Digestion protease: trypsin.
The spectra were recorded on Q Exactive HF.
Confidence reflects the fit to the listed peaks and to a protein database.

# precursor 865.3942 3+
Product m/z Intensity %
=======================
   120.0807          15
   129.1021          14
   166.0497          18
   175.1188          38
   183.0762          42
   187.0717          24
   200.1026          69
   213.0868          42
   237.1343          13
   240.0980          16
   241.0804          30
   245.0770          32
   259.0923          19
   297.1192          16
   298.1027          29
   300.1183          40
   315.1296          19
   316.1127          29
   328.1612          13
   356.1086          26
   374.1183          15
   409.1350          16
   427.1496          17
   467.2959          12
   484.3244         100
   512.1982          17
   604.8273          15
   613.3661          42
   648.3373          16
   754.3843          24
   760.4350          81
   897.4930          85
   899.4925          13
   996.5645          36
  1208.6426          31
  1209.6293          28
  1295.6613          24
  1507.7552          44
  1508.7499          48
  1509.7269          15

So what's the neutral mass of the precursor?
The calculation (m/z − 1.00728) × 3 returns 2593.161 Da.

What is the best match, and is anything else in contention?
{"AQQGEEEDEAPDSPDVHFEPVIR": 0.99}

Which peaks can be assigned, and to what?
- 484.3244: y4
- 897.4930: y7
- 760.4350: y6
- 200.1026: b2
- 1508.7499: y13 isotope
- 1507.7552: y13
- 613.3661: y5
- 183.0762: b2-NH3
- 213.0868: internal-PD
- 300.1183: internal-PDS
- 175.1188: y1
- 996.5645: y8
- 245.0770: internal-ED
- 1208.6426: y10
- 241.0804: internal-EE-H2O
- 298.1027: internal-GEE-H2O
- 316.1127: internal-GEE
- 356.1086: internal-EED-H2O
- 754.3843: y13(2+)
- 187.0717: internal-GE
- 259.0923: internal-EE
- 315.1296: internal-QGE
- 512.1982: internal-PDSPD
- 297.1192: internal-QGE-H2O
- 648.3373: y11(2+)
- 120.0807: immonium F
- 374.1183: internal-EED
- 604.8273: y10(2+)
- 237.1343: internal-VH
- 328.1612: b3
- 467.2959: y4-NH3